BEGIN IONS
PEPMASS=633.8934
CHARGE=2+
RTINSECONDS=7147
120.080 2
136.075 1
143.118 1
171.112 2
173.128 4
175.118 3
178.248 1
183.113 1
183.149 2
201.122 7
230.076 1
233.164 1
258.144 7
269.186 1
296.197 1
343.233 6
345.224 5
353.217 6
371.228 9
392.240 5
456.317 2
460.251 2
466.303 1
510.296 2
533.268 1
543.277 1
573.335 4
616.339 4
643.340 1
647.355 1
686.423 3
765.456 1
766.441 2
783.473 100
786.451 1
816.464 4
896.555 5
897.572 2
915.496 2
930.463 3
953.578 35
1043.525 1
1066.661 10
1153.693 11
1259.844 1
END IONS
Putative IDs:
1) ISIGLPILDAVR (0.99)
Chemical formula: C58H103N15O16 | Cleavages seen: 10 of 11 | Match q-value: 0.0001 | Neutral mass: 1265.772 Da | Specificity: one end was not made by the enzyme
Peak identities: y1 at 175.118, y3 at 345.224, y4 at 460.251, y5 at 573.335, y6 at 686.423, y7 at 783.473, y7++ at 392.240, y8 at 896.555, y9 at 953.578, y10 at 1066.661, y11 at 1153.693, b2 at 201.122, b4 at 371.228, y7-H2O at 765.456, y7-NH3 at 766.441, b2-H2O at 183.113, b3-H2O at 296.197, b4-H2O at 353.217, b5-H2O at 466.303, a2 at 173.128, a4 at 343.233, int IG-CO at 143.118, int IG at 171.112, int SIG at 258.144

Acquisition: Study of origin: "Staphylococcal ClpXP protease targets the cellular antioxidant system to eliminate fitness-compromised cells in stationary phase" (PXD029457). Organism(s): Staphylococcus aureus. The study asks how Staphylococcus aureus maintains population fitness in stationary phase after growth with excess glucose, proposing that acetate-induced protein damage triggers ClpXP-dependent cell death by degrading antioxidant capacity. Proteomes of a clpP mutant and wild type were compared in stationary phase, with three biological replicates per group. Proteins were subjected to digestion with trypsin. The experiment used Orbitrap Fusion Lumos as its mass spectrometer.